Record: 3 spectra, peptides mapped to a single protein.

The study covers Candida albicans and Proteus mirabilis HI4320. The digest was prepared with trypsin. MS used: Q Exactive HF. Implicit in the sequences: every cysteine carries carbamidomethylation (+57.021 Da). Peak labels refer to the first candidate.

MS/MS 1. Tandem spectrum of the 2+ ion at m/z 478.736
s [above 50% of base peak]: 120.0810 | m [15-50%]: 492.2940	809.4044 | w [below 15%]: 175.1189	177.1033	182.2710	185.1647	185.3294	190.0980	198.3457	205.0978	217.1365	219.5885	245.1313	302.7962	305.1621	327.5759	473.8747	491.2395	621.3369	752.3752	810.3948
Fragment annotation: 175.1189 [y1 +R] | 492.2940 [y4 +GLF] | 621.3369 [y5 +E] | 752.3752 [y6 +M] | 809.4044 [y7 +G] | 205.0978 [b2 +FG] | 305.1621 [y2-NH3] | 177.1033 [a2] | 120.0810 [immonium F]
Interpretation: FGMEGLFR (0.99)

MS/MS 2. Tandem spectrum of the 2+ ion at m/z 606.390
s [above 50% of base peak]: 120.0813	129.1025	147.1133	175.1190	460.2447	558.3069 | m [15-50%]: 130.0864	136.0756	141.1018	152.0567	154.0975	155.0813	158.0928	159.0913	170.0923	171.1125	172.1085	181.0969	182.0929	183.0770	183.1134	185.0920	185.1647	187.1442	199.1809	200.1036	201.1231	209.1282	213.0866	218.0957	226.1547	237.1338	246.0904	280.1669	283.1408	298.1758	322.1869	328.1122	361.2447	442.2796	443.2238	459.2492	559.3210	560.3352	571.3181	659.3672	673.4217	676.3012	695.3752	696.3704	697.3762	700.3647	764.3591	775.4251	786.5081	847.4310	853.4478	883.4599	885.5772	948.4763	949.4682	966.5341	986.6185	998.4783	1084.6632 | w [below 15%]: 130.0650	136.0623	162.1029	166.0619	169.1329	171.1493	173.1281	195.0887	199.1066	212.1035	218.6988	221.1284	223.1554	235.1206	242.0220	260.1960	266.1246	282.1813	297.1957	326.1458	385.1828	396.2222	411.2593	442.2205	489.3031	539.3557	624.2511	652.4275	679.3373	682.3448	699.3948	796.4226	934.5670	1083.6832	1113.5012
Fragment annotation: 147.1133 [y1 +K] | 260.1960 [y2 +I] | 361.2447 [y3 +T] | 489.3031 [y4 +Q] | 560.3352 [y5 +A] | 673.4217 [y6 +L] | 786.5081 [y7 +I] | 885.5772 [y8 +V] | 986.6185 [y9 +T] | 1083.6832 [y10 +P] | 226.1547 [b2 +KP] | 539.3557 [b5 +TVI] | 652.4275 [b6 +L] | 129.1025 [y1-H2O] | 130.0864 [y1-NH3] | 209.1282 [b2-NH3] | 934.5670 [b9-H2O]
Interpretation: KPTVILAQTIK (0.99)

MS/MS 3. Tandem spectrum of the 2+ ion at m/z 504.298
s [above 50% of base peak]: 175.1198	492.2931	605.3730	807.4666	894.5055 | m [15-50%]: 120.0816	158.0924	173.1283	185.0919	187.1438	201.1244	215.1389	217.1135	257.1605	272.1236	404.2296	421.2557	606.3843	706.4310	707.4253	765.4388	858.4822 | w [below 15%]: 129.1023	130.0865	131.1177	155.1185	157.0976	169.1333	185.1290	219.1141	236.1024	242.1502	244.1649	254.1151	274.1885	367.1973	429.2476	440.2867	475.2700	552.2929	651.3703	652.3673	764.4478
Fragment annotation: 175.1198 [y1 +R] | 274.1885 [y2 +V] | 421.2557 [y3 +F] | 492.2931 [y4 +A] | 605.3730 [y5 +I] | 706.4310 [y6 +T] | 807.4666 [y7 +T] | 894.5055 [y8 +S] | 201.1244 [b2 +IS] | 158.0924 [y1-NH3] | 257.1605 [y2-NH3] | 404.2296 [y3-NH3] | 475.2700 [y4-NH3] | 173.1283 [a2] | 185.1290 [internal-IA] | 187.1438 [internal-TI-CO] | 215.1389 [internal-TI] | 219.1141 [internal-AF] | 120.0816 [immonium F]
Interpretation: ISTTIAFVR (0.99)

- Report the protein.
  Pyruvate dehydrogenase E1 component (aceE, B4F0Y8, Proteus mirabilis).

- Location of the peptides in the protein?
  KPTVILAQTIK (384-394), ISTTIAFVR (494-502), FGMEGLFR (528-535).

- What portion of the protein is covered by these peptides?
  The coverage comes to 28 of 888 residues, or 3%.